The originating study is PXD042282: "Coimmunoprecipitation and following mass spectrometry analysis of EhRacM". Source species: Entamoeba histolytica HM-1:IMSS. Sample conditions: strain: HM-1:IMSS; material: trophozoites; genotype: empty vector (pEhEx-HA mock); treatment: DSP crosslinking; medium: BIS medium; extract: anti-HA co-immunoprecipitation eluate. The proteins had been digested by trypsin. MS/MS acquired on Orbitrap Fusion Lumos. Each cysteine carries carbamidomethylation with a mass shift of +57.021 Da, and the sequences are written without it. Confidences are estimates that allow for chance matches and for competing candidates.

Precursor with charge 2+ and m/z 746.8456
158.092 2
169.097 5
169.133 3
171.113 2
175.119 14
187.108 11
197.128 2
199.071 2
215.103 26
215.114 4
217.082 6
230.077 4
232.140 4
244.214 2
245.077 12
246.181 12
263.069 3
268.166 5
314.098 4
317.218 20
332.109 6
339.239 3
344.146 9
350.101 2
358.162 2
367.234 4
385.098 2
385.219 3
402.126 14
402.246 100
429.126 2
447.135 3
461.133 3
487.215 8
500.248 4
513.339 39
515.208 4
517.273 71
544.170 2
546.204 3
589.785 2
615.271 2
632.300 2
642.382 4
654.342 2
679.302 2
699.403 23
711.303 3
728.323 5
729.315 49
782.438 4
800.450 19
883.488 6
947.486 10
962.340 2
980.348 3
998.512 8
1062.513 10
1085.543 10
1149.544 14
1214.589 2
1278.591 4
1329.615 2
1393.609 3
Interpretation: VDESDM(ox)TGEPVAVK (confident)
Mods: oxidation on M6; Error: +0.2 ppm; Intensity explained: 44%; Bonds covered: 11 of 13; Source protein: Calcium-transporting ATPase (EHI_030830, C4M1F1); Organism: Entamoeba histolytica; Order not shown by the fragments: P10-V11, V13-K14
Assignments:
187.11 → a2
215.10 → b2
246.18 → y2
268.17 → PVA internal
314.10 → DES-H2O internal
317.22 → y3
332.11 → DES internal
344.15 → b3
350.10 → SDM(ox) internal
367.23 → PVAV internal
447.14 → DESD internal
513.34 → y5
546.20 → b5
642.38 → y6
699.40 → y7
782.44 → y8-H2O
800.45 → y8
883.49 → y9-CH4SO
947.49 → y9
962.34 → b9-H2O
980.35 → b9
998.51 → y10-CH4SO
1062.51 → y10
1085.54 → y11-CH4SO
1149.54 → y11
1214.59 → y12-CH4SO
1278.59 → y12
1329.62 → y13-CH4SO
1393.61 → y13